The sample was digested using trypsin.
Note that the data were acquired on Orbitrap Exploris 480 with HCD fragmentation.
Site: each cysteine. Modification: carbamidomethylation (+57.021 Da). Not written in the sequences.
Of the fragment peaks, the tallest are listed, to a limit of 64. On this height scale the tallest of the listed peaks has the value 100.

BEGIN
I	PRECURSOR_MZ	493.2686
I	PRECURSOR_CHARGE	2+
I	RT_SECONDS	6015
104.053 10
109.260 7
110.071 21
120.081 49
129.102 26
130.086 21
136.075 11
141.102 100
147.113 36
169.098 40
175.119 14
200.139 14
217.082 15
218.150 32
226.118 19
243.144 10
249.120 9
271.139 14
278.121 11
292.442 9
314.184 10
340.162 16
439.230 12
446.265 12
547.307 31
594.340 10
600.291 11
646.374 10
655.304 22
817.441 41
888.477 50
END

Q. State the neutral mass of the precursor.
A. The expression (m/z − 1.00728) × 2 evaluates to 984.523 Da.

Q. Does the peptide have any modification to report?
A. No, none.

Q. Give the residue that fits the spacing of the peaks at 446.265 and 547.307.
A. Delta = 101.042; match: threonine (T) (residue mass 101.048).

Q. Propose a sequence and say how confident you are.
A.
1) PAGNVTDIAK (99%)

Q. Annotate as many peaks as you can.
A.
141.102,a2
888.477,y9
817.441,y8
169.098,b2
147.113,y1
218.150,y2
547.307,y5
129.102,y1-18
655.304,b7
130.086,y1-17
226.118,b3
340.162,b4
217.082,internal TD
200.139,y2-18
271.139,internal GNV
439.230,b5
446.265,y4
646.374,y6